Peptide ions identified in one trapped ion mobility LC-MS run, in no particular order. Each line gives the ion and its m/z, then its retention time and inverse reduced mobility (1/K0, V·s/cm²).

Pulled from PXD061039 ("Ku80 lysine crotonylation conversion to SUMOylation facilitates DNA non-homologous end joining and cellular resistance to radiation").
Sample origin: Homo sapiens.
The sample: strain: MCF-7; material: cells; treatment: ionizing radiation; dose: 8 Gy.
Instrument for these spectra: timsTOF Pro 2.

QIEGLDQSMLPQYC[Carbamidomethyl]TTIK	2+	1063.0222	54.9	1.196
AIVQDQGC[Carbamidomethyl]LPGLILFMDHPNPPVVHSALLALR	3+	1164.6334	81.8	1.155
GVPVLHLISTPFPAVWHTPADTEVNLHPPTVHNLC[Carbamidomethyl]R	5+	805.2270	71.8	1.046
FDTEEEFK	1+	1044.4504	17.8	1.147
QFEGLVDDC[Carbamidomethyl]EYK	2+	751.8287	32.5	1.048
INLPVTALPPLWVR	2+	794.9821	80.6	1.065
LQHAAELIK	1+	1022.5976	8.2	1.121
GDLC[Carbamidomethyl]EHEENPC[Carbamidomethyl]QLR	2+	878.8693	11.2	1.082
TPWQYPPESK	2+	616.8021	22.1	0.902
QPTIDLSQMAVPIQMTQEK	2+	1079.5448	67.4	1.227
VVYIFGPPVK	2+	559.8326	47.2	0.910
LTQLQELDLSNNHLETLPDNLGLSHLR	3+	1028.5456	66.8	1.118
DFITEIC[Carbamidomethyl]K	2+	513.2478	38.4	0.827
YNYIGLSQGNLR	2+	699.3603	34.6	0.987
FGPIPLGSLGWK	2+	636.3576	69.6	0.943
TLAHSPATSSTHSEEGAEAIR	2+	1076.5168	7.2	1.197
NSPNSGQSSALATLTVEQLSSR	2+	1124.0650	50.5	1.243
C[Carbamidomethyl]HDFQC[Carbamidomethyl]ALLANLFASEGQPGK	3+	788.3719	68.6	0.936
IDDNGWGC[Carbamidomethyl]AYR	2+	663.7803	22.8	0.948
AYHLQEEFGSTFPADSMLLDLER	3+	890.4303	77.1	0.988
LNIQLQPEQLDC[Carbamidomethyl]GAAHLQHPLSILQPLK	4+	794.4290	69.6	0.982
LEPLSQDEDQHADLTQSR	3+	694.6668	21.1	0.884
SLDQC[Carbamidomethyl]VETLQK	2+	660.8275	22.1	0.971
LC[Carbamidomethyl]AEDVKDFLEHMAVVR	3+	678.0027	74.4	0.926
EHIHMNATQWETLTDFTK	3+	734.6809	47.8	0.907
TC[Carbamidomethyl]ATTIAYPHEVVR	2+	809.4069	20.8	1.117
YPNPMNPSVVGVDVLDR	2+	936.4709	61.0	1.153
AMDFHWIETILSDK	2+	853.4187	80.4	1.099
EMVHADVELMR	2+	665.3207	27.4	0.973
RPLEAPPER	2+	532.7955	5.8	0.857
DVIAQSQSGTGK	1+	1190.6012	6.4	1.196
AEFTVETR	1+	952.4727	12.3	1.179
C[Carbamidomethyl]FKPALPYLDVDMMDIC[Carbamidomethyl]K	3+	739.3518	73.7	0.912
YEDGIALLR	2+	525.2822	37.8	0.876
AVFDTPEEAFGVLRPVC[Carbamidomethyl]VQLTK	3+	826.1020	75.0	1.003
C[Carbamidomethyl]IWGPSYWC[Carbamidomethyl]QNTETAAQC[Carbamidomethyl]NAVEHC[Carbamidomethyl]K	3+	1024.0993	44.0	1.108
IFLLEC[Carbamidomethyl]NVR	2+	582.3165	44.6	0.910
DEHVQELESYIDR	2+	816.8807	40.2	1.055
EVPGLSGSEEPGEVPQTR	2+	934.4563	29.4	1.111
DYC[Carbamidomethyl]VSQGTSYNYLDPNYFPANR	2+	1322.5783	59.1	1.306
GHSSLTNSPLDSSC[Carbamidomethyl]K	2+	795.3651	8.9	1.043
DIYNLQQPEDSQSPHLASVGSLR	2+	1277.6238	46.6	1.299
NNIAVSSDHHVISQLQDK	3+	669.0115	17.6	0.920
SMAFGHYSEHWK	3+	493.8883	16.7	0.787
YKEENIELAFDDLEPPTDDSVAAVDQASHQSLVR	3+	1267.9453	66.2	1.147
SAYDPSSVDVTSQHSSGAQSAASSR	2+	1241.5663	14.1	1.238
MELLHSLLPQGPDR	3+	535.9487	49.5	0.809
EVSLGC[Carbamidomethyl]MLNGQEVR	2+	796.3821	44.0	1.058
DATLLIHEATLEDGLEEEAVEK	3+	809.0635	64.7	0.953
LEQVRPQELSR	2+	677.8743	10.9	0.982
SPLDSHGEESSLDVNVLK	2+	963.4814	39.2	1.151
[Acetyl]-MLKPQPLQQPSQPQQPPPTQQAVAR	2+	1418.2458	39.1	1.352
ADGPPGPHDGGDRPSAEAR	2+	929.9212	5.5	1.108
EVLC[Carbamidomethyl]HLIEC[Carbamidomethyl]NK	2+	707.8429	22.7	0.982
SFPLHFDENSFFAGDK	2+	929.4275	61.6	1.127
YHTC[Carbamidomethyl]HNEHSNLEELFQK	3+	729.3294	17.0	0.905
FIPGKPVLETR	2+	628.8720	20.7	0.995
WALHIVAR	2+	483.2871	26.5	0.852
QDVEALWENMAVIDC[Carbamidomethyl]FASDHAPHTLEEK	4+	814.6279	77.5	1.052
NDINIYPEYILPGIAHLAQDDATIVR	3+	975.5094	82.2	1.051
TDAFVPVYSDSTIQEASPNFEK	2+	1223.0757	57.4	1.286